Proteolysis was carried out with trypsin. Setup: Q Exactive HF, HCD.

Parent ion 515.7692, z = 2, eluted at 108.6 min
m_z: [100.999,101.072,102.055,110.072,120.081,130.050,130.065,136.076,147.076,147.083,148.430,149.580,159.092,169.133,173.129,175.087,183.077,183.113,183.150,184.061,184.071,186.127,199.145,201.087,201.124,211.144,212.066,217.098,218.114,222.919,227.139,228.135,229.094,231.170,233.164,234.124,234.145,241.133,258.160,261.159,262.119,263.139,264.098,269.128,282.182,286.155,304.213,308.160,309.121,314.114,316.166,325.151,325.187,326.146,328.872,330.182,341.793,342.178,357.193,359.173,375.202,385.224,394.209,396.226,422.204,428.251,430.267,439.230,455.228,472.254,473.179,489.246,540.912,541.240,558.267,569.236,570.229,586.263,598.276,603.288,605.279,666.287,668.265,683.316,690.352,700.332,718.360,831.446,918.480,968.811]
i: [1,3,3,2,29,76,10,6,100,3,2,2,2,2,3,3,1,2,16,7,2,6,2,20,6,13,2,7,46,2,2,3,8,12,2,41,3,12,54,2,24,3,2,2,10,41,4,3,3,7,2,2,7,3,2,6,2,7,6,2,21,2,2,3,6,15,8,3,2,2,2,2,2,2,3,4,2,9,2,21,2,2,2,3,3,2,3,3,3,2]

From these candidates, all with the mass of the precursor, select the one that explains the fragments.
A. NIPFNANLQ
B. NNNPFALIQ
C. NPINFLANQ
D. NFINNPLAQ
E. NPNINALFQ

Select D (NFINNPLAQ). Per candidate, the matched b and y ions number 4 for A, 2 for B, 3 for C, 7 for D and 3 for E.

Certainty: confident, 99%
Identified fragments: 101.072 Imm-Q, 120.081 Imm-F, 130.050 y1-NH3, 147.076 y1, 183.150 internal-PL-CO, 201.087 y2-NH3, 211.144 internal-PL, 218.114 y2, 228.135 internal-IN, 229.094 internal-NN, 233.164 internal-FI-CO, 234.124 a2, 261.159 internal-FI, 262.119 b2, 282.182 internal-PLA, 325.187 internal-NPL, 326.146 internal-NNP, 342.178 internal-INN, 357.193 b3-H2O, 375.202 b3, 396.226 internal-NPLA, 428.251 y4, 439.230 internal-INNP, 489.246 b4, 586.263 b5-NH3, 603.288 b5, 683.316 b6-NH3